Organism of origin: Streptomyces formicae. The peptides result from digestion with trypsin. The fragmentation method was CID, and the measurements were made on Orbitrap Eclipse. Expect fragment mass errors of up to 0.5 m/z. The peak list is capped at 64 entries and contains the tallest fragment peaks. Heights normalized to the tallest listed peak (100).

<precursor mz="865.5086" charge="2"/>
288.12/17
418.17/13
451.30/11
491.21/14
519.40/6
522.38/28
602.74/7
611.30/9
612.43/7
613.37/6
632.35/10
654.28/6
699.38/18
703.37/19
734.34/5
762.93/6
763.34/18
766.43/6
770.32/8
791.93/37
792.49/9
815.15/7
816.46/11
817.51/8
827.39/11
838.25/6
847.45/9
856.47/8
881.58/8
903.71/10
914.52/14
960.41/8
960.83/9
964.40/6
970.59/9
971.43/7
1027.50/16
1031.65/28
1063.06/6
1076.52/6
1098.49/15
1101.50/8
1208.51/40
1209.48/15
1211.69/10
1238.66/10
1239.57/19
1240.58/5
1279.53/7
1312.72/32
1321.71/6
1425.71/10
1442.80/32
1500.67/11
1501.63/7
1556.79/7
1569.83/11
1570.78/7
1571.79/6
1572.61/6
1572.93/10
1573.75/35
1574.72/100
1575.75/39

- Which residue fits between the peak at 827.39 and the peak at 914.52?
  Observed difference: 87.13. Matching residue: serine (S). Residue mass: 87.03.

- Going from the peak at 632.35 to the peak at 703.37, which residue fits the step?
  Here the gap is 71.02, a match for alanine (A) with its residue mass of 71.04.

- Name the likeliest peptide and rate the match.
  [TMTpro]-LTLALSGAPQADLR
Confidence: near certain

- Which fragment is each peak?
  288.12 is y2, 418.17 is b1, 491.21 is a2, 519.40 is b2, 632.35 is b3, 699.38 is y6, 703.37 is b4, 770.32 is y7, 816.46 is b5, 827.39 is y8, 856.47 is prec-H2O^2+, 903.71 is b6, 914.52 is y9, 960.41 is b7, 1027.50 is y10, 1031.65 is b8, 1098.49 is y11, 1211.69 is y12, 1238.66 is b10-H2O, 1312.72 is y13, 1425.71 is b12-NH3, 1442.80 is b12

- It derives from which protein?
  Uncharacterized protein (KY5_4364, A0A291QCN0), residues 206 to 219.

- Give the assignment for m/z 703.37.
  What appears at m/z 703.37 is b4, namely the first 4 residues (LTLA), charge 1+.

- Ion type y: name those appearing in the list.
  y2, y6, y7, y8, y9, y10, y11, y12 and y13.